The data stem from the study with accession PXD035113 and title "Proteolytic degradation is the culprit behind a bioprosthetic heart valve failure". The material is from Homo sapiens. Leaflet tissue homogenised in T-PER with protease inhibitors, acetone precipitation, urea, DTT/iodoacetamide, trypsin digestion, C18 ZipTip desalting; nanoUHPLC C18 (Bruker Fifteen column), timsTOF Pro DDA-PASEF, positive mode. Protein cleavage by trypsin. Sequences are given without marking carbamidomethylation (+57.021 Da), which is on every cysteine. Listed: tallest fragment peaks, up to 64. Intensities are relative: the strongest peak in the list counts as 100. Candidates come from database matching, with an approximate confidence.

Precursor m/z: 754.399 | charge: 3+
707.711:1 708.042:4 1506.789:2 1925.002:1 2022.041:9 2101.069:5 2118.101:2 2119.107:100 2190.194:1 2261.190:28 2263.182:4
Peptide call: AAPPSGGPGFLSIERPDSRPPR (uncertain)
Neutral mass: 2260.175 Da
Assigned peaks: y18 (1925.00), y19 (2022.04), y20-H2O (2101.07), y20 (2119.11), p (2261.19)